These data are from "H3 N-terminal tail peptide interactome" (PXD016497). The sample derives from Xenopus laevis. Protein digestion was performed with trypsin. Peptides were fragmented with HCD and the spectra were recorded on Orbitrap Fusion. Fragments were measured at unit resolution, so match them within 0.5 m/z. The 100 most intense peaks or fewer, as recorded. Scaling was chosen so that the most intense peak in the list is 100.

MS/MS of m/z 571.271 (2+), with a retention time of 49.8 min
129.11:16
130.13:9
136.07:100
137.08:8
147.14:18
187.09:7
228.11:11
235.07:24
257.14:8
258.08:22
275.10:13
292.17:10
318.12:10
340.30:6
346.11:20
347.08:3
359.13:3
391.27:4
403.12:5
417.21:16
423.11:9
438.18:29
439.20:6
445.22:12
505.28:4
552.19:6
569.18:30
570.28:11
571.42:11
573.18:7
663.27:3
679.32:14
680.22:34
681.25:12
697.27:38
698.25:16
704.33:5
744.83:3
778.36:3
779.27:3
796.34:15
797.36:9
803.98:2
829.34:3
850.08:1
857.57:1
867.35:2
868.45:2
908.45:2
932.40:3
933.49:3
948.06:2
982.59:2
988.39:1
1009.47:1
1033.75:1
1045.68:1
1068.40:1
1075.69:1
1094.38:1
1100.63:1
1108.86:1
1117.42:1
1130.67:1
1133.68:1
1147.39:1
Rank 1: [-17.0265]-QAYVQMYQK (very strong)
Theoretical neutral mass: 1140.5274 Da
Share of listed intensity explained: 74%
Cleavages seen: 6 of 8
Observed mass: 1140.527 Da
Residues the ladder does not order: Q1-Y3
Peak labels: 129.11 = y1-18, 136.07 = immonium Y, 147.14 = y1, 257.14 = y2-18, 258.08 = y2-17, 275.10 = y2, 318.12 = a3, 346.11 = b3, 417.21 = a4, 438.18 = y3, 439.20 = y3+i, 445.22 = b4, 552.19 = y4-17, 569.18 = y4, 570.28 = y4+i, 679.32 = y5-18, 680.22 = y5-17, 681.25 = y5-17+i, 697.27 = y5, 698.25 = y5+i, 704.33 = b6, 778.36 = y6-18, 779.27 = y6-17, 796.34 = y6, 797.36 = y6+i, 867.35 = b7